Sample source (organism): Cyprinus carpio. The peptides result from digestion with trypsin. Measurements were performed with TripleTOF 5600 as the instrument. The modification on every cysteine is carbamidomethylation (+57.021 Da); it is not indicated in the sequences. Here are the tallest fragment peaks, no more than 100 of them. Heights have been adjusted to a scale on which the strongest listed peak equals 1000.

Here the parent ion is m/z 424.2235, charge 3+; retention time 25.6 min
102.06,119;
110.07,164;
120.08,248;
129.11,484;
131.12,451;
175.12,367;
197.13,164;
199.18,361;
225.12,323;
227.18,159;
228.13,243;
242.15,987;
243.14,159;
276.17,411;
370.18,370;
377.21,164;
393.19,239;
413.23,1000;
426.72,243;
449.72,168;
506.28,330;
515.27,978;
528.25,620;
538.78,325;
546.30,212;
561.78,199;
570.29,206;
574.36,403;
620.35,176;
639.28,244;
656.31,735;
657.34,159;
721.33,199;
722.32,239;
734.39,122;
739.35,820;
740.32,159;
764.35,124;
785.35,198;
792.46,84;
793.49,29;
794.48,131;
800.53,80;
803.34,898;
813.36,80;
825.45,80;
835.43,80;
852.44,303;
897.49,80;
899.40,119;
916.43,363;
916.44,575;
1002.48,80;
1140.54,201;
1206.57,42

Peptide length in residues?
The peptide is 10 residues long.

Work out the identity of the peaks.
y2+ +TR at 276.17; y3+ +H at 413.23; y4+ +D at 528.25; y5+ +Q at 656.31; y6+ +M[+15.9949] at 803.34; y7+ +L at 916.43; y8++ +L at 515.27; b2+ +LQ at 242.15; y5-NH3+ at 639.28; y6-CH4SO+ at 739.35; y6-H2O+ at 785.35; y7-NH3+ at 899.40; y9-NH3+ at 1140.54; y9-H2O++ at 570.29; b2-NH3+ at 225.12

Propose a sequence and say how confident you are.
LQLLM[+15.9949]QDHTR (confidence 99%)

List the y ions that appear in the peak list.
y2, y3, y4, y5, y6, y7 and y8.

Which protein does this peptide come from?
Keratin, type I cytoskeletal 47 kDa-like (LOC109084359, A0A9Q9ZTI9), residues 195 to 204; number of other genes with the same peptide: 7.